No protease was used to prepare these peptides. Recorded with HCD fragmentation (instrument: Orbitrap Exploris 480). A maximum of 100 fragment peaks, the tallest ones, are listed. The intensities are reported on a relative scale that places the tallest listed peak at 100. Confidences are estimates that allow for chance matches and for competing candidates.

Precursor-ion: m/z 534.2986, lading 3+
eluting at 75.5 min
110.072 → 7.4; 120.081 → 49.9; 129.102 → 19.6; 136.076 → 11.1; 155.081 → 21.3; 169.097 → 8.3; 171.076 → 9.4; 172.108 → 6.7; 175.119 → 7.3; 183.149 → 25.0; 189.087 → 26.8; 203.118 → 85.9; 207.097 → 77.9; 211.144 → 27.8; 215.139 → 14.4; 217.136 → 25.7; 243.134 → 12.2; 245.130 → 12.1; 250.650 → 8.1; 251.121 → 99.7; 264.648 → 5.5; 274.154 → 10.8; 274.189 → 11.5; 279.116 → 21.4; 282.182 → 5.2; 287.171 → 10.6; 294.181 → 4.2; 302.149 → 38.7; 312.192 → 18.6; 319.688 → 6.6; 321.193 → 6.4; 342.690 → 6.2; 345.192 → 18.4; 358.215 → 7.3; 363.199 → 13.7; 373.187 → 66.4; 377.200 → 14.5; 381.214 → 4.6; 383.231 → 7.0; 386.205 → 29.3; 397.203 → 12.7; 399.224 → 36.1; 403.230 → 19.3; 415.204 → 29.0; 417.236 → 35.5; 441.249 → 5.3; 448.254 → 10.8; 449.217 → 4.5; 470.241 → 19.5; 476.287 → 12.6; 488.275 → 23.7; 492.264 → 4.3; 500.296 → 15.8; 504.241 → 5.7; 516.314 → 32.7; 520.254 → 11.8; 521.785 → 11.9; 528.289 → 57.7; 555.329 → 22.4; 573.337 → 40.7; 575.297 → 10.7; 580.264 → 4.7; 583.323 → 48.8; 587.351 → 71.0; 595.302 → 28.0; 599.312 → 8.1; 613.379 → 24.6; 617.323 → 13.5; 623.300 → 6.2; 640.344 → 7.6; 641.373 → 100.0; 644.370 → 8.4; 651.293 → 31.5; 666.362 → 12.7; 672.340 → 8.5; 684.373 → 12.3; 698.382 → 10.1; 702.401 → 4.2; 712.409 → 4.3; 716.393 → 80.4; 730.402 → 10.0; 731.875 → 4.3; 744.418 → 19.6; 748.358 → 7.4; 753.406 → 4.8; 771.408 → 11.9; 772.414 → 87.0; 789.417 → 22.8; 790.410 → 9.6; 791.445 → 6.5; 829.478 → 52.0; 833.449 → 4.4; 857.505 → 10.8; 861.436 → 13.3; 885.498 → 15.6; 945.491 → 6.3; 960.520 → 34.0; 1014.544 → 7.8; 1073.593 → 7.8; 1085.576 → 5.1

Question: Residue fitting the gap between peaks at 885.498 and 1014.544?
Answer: Delta = 129.046; match: glutamate (E) (residue mass 129.043).

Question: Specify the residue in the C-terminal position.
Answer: Valine, i.e. V.

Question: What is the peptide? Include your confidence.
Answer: RGNSIIMLEALERV, probability 99%

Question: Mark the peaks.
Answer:
mz,ion
274.19,y2+
403.23,y3+
516.31,y4+
587.35,y5+
294.18,y5++
716.39,y6+
829.48,y7+
960.52,y8+
1073.59,y9+
415.20,b4+
528.29,b5+
264.65,b5++
641.37,b6+
321.19,b6++
772.41,b7+
885.50,b8+
1014.54,b9+
1085.58,b10+
386.21,y3-NH3+
698.38,y6-H2O+
500.30,a5+
613.38,a6+
744.42,a7+
857.51,a8+
358.22,int(IIM)
Probable second peptide in the scan: FMPGFAPLTS [z=2] - y2+ 207.10, b2+ 279.12, y4+ 417.24, y5+ 488.28, b6+ 651.29, y8+ 789.42, b8+ 861.44